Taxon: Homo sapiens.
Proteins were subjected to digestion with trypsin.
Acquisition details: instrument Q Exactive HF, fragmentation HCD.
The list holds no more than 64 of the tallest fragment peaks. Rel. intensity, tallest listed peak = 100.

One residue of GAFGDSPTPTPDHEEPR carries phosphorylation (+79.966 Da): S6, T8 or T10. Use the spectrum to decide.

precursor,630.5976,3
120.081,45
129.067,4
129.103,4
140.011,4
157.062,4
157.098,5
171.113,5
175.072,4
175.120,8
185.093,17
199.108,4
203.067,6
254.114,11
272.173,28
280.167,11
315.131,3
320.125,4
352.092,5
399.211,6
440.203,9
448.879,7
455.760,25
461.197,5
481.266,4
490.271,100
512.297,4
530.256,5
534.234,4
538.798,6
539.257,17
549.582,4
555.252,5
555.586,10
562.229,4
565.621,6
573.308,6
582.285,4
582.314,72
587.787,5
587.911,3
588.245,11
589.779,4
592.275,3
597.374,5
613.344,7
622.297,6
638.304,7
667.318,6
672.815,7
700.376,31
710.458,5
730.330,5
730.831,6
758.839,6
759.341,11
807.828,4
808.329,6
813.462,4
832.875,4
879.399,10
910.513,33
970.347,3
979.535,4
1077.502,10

S6 bears the modification, and the peptide is GAFGDS(ph)PTPTPDHEEPR. Judged by y10++ at 589.779 and y11++ at 638.304, the fit is to S6 and not to T8. With the modification on S6 there is a fit to y9++ at 539.257, y11++ at 638.304 and y9 at 1077.502; with it on T10 there is not.

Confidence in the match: 99%
Fragment matches:
- y1, 175.120
- y2, 272.173
- y4, 530.256
- y5, 667.318
- y7, 879.399
- y7++, 440.203
- y9, 1077.502
- y9++, 539.257
- y10++, 589.779
- y11++, 638.304
- y14++, 807.828
- y15+++, 587.911
- b2, 129.067
- y12-H3PO4++, 672.815
- y13-H3PO4++, 730.330
- y14-H3PO4++, 758.839
- FGD internal, 320.125
- imm F, 120.081
- y13-H3PO4++ iso1, 730.831
- y14++ iso1, 808.329